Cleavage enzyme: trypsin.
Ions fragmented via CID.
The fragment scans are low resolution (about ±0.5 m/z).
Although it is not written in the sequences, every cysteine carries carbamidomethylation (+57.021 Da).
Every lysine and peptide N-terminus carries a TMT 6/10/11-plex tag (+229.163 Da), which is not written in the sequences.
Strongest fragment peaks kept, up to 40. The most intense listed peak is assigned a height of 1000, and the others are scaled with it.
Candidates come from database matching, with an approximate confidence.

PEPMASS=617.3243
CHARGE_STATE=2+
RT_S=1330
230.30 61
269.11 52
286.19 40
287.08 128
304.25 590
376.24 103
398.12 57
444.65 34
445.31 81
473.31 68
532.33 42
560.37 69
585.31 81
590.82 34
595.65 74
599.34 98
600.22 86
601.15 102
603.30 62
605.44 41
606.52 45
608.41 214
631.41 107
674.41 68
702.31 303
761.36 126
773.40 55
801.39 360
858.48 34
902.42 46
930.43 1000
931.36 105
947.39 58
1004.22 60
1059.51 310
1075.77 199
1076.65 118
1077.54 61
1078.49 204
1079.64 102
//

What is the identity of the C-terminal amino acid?
The residue is arginine (R).

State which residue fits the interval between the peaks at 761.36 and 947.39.
Spacing 186.03 -> tryptophan (W), residue mass 186.08.

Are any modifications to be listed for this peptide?
No, nothing to report.

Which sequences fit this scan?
{"GWSAAVEER": "almost certain, 99%"}

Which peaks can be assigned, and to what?
y2-H2O = 286.19 | b1 or y2-NH3 = 287.08 | y2 = 304.25 | a2 = 445.31 | b2 = 473.31 | b3 = 560.37 | y5-H2O = 585.31 | p-H2O^2+ = 608.41 | b4 = 631.41 | b5 = 702.31 | y7 = 761.36 | a6 = 773.40 | b6 = 801.39 | a7 = 902.42 | b7 = 930.43 | b7 isotope = 931.36 | y8 = 947.39 | b8 = 1059.51

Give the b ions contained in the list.
b2, b3, b4, b5, b6, b7 and b8.

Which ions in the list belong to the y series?
y2, y7 and y8.

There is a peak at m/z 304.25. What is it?
m/z 304.25 is due to y2, that is, the last 2 residues (ER), charge 1+.